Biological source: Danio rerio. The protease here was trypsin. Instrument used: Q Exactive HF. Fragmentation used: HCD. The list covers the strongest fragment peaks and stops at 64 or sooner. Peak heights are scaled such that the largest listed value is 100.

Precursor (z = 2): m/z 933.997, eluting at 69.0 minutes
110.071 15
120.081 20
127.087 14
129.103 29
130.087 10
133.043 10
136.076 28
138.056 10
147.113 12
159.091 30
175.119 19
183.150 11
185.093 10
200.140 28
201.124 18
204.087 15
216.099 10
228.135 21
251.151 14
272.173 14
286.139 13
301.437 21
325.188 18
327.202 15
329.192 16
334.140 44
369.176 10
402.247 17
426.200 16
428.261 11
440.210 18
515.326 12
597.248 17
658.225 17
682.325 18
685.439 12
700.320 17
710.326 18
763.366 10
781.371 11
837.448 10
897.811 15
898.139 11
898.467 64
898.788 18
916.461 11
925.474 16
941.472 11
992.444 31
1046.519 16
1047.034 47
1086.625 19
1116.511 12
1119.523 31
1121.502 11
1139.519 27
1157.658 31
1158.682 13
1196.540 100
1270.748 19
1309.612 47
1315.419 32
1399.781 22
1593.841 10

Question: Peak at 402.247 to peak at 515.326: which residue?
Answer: Between the peaks lies a gap of 113.079, matching leucine or isoleucine (L/I), for which the residue mass is 113.084.

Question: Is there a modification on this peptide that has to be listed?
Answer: Yes. Modification(s): carbamidomethylation on C2.

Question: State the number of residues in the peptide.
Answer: The peptide has 18 residues.

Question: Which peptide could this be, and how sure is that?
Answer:
  LC[+57.0215]GHELANSTVGILGLGR 0.99

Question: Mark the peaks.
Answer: 110.07 Imm-H, 133.04 Imm-C(cam), 175.12 y(1), 402.25 y(4), 515.33 y(5), 597.25 b(5), 685.44 y(7), 710.33 b(6), 763.37 b(7)-H2O, 781.37 b(7), 925.47 precursor-NH3++, 1086.63 y(11), 1157.66 y(12), 1270.75 y(13), 1399.78 y(14), 1593.84 y(16)

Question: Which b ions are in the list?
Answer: b5, b6 and b7.

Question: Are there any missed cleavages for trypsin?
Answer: Zero.